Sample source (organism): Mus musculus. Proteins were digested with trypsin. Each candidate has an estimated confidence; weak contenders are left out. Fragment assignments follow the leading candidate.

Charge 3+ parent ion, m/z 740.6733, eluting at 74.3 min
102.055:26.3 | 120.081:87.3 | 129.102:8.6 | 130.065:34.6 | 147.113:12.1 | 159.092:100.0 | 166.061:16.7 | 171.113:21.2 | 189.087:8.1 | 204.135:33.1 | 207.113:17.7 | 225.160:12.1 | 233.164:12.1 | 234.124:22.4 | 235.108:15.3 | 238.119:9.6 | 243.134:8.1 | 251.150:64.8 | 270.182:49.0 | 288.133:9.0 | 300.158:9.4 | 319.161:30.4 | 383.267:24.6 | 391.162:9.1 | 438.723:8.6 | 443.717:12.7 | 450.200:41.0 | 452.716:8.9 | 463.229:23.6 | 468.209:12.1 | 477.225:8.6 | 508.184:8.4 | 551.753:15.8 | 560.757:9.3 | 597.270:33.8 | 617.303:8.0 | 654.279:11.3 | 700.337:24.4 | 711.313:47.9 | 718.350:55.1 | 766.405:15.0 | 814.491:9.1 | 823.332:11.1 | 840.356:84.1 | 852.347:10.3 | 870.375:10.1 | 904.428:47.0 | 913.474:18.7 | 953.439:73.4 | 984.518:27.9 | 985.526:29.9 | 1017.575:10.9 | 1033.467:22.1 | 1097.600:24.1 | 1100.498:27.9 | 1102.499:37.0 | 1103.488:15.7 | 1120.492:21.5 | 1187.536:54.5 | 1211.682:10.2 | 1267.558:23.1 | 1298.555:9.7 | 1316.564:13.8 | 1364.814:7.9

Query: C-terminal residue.
K, lysine.

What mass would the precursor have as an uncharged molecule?
2218.998 Da, which is the difference m/z − 1.00728 multiplied by 3.

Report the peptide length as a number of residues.
It contains 19 residues.

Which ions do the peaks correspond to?
mz,ion
147.113,y1
204.135,y2
319.161,y3
450.200,y4
597.270,y5
711.313,y6
840.356,y7
953.439,y8
477.225,y8 2+
1100.498,y9
1187.536,y10
251.150,b2
463.229,b4
617.303,b6
718.350,b7
904.428,b8
452.716,b8 2+
1033.467,b9
1120.492,b10
560.757,b10 2+
1267.558,b11
129.102,y1-H2O
823.332,y7-NH3
1298.555,y11-H2O
700.337,b7-H2O
443.717,b8-H2O 2+
1102.499,b10-H2O
551.753,b10-H2O 2+
207.113,int(SF-CO)
235.108,int(SF)
243.134,int(LE)
288.133,int(TW)
391.162,int(ENF)
468.209,int(PDPGT)
508.184,int(NFMD)
102.055,imm. E
120.081,imm. F
159.092,imm. W

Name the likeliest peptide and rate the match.
LHPDPGTWESFLENFMDGK
Confidence: 99%
Not ruled out: none in contention